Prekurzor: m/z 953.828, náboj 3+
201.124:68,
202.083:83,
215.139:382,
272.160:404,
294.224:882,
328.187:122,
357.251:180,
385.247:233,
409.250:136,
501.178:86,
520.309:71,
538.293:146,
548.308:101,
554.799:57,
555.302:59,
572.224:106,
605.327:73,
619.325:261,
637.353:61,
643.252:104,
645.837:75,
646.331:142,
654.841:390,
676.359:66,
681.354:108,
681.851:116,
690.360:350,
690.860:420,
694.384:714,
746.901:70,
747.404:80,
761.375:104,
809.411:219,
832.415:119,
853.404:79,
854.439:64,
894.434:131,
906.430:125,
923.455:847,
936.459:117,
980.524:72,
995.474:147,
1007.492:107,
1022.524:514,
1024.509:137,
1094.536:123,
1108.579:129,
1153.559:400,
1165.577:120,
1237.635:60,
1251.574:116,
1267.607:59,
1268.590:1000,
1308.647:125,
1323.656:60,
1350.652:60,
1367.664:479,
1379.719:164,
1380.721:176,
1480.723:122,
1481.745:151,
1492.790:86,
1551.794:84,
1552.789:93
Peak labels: 215.139 b2; 272.160 b3; 294.224 y2; 328.187 int(LVD); 357.251 a4; 385.247 b4; 409.250 y3; 538.293 y4; 548.308 b5; 554.799 b10++; 555.302 b10++ 13C; 605.327 b6; 619.325 b11++; 637.353 y5; 645.837 b12-H2O++; 646.331 b12-NH3++; 654.841 b12++; 681.354 b13-H2O++; 681.851 b13-NH3++; 690.360 b13++; 690.860 b13++ 13C; 694.384 y6; 746.901 b14++; 747.404 b14++ 13C; 809.411 y7; 906.430 y8-NH3; 923.455 y8; 980.524 b9; 995.474 y18-H2O++; 1022.524 y9; 1108.579 b10; 1153.559 y10; 1237.635 b11; 1251.574 y11-NH3; 1268.590 y11; 1367.664 y12; 1379.719 b13; 1380.721 b13 13C; 1480.723 y13; 1492.790 b14; 1551.794 y14; 1552.789 y14 13C
Sequence: TLGLYGK(+4.03)DQQEAALVDMVNDGVEDLR(+6.02) [0.90]
Mods: a SILAC label on K7 and a heavy SILAC label on R26; Calculated mass: 2858.4365 Da; Cleavages seen: 21 of 25; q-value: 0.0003; Protein match: Glutathione S-transferase P (GSTP1, P09211); Protein's organism: Homo sapiens; Precursor neutral mass: 2858.462 Da

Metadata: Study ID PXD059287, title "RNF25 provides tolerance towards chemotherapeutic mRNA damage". organism=Homo sapiens. Sample conditions: strain: HAP1; material: cells; dose: 5 µM; time: 4 hours; extract: diGly (ubiquitin remnant) peptide enrichment. The digesting enzyme was trypsin. Recorded with HCD fragmentation (instrument: Q Exactive Plus).